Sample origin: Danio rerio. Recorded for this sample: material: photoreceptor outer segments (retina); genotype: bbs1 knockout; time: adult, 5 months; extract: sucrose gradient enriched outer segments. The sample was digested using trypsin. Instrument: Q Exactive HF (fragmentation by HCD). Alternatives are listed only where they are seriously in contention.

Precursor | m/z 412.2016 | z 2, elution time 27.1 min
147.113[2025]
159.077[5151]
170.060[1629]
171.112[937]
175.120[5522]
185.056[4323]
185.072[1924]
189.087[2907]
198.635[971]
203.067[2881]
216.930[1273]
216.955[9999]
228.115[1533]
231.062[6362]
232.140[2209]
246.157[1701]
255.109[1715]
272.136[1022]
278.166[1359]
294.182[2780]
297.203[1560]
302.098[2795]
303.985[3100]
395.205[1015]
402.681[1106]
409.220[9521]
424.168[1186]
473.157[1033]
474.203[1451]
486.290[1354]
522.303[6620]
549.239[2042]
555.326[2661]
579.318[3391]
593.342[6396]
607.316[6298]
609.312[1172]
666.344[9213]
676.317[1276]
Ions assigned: 175.120 is y_1 +R, 246.157 is y_2 +A, 409.220 is y_3 +Y, 522.303 is y_4 +L, 593.342 is y_5 +A, 231.062 is b_2 +DD, 302.098 is b_3 +A, 203.067 is a_2
Possible identities:
#1 DDALYAR - 99%
Modifications: none
Molecular formula: C35H54N10O13
Precursor error: +1.8 ppm
Intensity explained: 34%
Backbone bonds with an ion: 5 of 6
Protein's organism: Danio rerio
Neutral mass: 822.389 Da
Order taken from the database: none